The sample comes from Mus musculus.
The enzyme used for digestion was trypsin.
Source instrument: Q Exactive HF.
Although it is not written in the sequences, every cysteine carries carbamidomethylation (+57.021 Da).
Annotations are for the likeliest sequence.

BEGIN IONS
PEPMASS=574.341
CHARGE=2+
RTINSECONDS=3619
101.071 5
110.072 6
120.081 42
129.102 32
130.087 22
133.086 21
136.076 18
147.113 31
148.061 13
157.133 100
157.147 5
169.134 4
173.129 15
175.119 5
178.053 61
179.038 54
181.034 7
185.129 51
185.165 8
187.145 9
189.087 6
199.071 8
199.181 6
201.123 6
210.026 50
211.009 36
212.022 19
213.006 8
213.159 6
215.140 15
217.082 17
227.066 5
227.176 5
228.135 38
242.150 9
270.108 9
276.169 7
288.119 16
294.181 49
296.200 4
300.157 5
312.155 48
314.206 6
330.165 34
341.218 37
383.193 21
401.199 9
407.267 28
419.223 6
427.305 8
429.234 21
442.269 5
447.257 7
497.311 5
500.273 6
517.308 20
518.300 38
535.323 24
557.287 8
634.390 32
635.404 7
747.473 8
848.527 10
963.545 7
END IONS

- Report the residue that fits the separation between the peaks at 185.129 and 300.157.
  Observed 115.028, residue mass 115.027, matched to aspartate (D).

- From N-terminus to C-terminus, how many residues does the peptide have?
  The peptide is 10 residues long.

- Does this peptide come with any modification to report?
  No modifications to list.

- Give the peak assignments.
  147.113 y(1) +K, 294.181 y(2) +F, 407.267 y(3) +I, 535.323 y(4) +Q, 634.390 y(5) +V, 747.473 y(6) +L, 848.527 y(7) +T, 963.545 y(8) +D, 185.129 b(2) +IA, 300.157 b(3) +D, 401.199 b(4) +T, 129.102 y(1)-18, 130.087 y(1)-17, 276.169 y(2)-18, 518.300 y(4)-17, 383.193 b(4)-18, 157.133 a(2), 270.108 internal ADT-18, 288.119 internal ADT, 312.155 internal DTL-18, 314.206 internal TLV, 330.165 internal DTL, 341.218 internal LVQ, 429.234 internal DTLV, 101.071 Q immonium, 120.081 F immonium

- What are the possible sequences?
  IADTLVQIFK (confident, 99%)